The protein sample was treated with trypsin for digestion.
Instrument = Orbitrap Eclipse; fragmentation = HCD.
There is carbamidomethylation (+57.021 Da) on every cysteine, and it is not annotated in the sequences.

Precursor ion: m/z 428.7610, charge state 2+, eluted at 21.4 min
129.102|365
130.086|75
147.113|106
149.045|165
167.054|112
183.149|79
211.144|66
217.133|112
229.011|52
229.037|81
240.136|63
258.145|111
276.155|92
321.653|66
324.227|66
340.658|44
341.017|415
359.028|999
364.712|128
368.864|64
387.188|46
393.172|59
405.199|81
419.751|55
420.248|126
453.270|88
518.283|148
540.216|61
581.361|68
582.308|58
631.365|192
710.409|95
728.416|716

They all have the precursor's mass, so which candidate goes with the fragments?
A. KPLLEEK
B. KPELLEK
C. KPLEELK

Choose A, KPLLEEK. b and y ions that find a matching peak: 9 for A, 7 for B and 6 for C.

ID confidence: 99%
Assignments:
147.113  y1+
276.155  y2+
405.199  y3+
518.283  y4+
631.365  y5+
728.416  y6+
364.712  y6++
581.361  b5+
710.409  b6+
129.102  y1-H2O+
130.086  y1-NH3+
258.145  y2-H2O+
387.188  y3-H2O+
419.751  parent-H2O++
420.248  parent-NH3++
183.149  PL-CO internal
211.144  PL internal
324.227  PLL internal
453.270  PLLE internal